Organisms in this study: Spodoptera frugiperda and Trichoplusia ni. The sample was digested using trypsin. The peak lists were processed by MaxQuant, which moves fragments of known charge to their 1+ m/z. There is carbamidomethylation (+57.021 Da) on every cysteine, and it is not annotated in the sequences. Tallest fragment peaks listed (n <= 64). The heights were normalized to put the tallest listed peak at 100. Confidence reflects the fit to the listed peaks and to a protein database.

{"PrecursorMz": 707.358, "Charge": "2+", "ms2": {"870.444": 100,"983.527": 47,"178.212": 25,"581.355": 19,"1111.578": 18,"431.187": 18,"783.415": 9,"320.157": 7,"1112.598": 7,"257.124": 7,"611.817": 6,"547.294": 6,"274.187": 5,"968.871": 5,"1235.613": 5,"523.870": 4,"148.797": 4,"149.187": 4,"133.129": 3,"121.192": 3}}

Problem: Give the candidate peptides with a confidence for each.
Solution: {"SSQQISSDGHIVR": 0.99}

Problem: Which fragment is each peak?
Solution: [(257.124, "QQ internal"), (274.187, "y2"), (431.187, "b4"), (547.294, "y10-H2O²⁺"), (581.355, "y5"), (611.817, "y11-NH3²⁺"), (783.415, "y7"), (870.444, "y8"), (983.527, "y9"), (1111.578, "y10")]

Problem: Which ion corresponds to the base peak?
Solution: The signal at m/z 870.444 is annotated y8: the last 8 residues (SSDGHIVR), charge 1+.

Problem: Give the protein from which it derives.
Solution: Titin isoform X1 (LOC113495447, A0A7E5VNR1, Trichoplusia ni), residues 4086 to 4098.